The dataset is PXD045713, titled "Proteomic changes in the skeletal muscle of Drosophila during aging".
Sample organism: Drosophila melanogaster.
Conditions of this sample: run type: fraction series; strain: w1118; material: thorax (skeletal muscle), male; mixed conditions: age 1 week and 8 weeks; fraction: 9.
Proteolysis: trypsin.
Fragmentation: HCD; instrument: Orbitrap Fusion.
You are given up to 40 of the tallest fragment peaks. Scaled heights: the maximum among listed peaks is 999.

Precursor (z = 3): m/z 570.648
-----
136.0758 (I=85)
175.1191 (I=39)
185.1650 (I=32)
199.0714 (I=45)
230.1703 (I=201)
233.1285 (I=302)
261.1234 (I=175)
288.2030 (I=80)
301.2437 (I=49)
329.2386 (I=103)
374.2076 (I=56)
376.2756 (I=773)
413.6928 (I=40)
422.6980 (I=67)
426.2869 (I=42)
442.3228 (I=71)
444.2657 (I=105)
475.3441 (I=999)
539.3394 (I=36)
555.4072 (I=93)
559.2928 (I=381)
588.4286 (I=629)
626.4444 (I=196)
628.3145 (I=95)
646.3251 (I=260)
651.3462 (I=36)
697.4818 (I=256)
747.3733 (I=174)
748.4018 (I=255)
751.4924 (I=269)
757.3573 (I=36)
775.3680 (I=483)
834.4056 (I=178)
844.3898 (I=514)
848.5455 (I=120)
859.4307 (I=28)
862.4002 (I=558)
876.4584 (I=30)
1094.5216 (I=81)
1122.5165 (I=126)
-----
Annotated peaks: 376.2756: y1+; 475.3441: y2+; 588.4286: y3+; 751.4924: y4+; 848.5455: y5+; 329.2386: b1+; 444.2657: b2+; 559.2928: b3+; 646.3251: b4+; 775.3680: b5+; 862.4002: b6+; 1122.5165: b8+; 628.3145: b4-H2O+; 757.3573: b5-H2O+; 844.3898: b6-H2O+; 301.2437: a1+; 747.3733: a5+; 834.4056: a6+; 1094.5216: a8+; 233.1285: int PY-CO; 261.1234: int PY; 374.2076: int PYL; 136.0758: Imm-Y; 230.1703: whole tag
Top candidate: [TMT6plex]-VDDSESPYLVK[TMT6plex]
Est. probability: 0.99
Formula: C71[13C]8H126N14[15N]2O25
Calculated monoisotopic mass: 1708.9289 Da
Explained intensity: 83%
Bond coverage: 10 of 10
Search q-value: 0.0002
Precursor neutral mass: 1708.922 Da
Residues whose order the peaks leave open: none